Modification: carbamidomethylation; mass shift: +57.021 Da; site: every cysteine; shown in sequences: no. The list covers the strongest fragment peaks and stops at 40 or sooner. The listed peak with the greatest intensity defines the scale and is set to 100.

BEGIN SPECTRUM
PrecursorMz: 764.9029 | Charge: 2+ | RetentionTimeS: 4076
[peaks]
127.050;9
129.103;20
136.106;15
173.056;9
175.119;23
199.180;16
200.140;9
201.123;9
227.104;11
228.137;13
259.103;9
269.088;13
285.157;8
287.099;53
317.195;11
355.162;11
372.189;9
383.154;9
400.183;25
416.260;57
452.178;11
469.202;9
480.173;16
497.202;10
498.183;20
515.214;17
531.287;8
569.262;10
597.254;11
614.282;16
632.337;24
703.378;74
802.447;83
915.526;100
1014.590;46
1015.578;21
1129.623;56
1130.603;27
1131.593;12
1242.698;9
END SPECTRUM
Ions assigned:
b2 173.056
y1 175.119
int(NL-CO) 200.140
int(NL) 228.137
a3 259.103
b3-H2O 269.088
int(GNL) 285.157
b3 287.099
y3 317.195
a4 372.189
b4-NH3 383.154
b4 400.183
y4 416.260
b5-H2O 497.202
b5-NH3 498.183
b5 515.214
y5 531.287
b6-NH3 597.254
b6 614.282
y6 632.337
y7 703.378
y8 802.447
y9 915.526
y10 1014.590
y11 1129.623
y12 1242.698
Top hit: N[Deamidated]GNLDVLVATDVAAR (prob. 0.90)
Modified residues: deamidation on N1 | Formula: C64H109N19O24 | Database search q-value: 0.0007 | Source protein: DEAD-box ATP-dependent RNA helicase CshA (cshA, P0A4D7) | Protein positions: 287-301

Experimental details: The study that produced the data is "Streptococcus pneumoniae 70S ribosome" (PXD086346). Taxonomy: Streptococcus pneumoniae TIGR4. Experimental condition: strain: TIGR4; material: purified 70S ribosome; genotype: wild type; extract: in-gel trypsin digest, three gel slices. Proteins were digested with trypsin. The peptides were measured on Q Exactive HF.